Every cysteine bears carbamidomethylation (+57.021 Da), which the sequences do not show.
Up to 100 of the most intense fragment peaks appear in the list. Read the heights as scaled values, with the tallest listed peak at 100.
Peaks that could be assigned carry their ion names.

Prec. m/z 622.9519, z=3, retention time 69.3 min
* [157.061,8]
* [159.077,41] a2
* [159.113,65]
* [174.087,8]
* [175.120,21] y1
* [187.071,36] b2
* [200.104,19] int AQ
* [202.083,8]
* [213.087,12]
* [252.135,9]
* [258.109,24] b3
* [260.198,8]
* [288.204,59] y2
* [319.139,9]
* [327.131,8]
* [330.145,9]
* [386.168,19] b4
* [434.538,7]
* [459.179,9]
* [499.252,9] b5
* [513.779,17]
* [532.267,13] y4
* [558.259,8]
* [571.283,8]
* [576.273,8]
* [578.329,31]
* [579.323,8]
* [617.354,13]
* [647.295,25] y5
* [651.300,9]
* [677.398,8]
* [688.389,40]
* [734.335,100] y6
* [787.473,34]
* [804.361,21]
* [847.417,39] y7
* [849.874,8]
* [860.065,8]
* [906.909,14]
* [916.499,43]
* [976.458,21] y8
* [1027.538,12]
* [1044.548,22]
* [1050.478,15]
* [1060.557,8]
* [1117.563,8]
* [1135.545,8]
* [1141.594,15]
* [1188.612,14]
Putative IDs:
1) DAAQISM[Oxidation]GTEISDEDIR: 0.99
Mods: oxidation on M7 | Molecular formula: C74H123N21O33S | Explained intensity: 44% | From protein: Nucleolar protein 58 (BV898_05340, A0A1W0WZZ5) | Measured neutral mass: 1865.834 Da

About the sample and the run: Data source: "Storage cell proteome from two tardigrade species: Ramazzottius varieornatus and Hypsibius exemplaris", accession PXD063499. Organisms in this study: Ramazzottius varieornatus and Hypsibius exemplaris. Sample conditions: material: storage cells; treatment: starved 48 h. The proteins underwent trypsin digestion. The mass spectrometer used was Orbitrap Exploris 480, with HCD as the fragmentation method.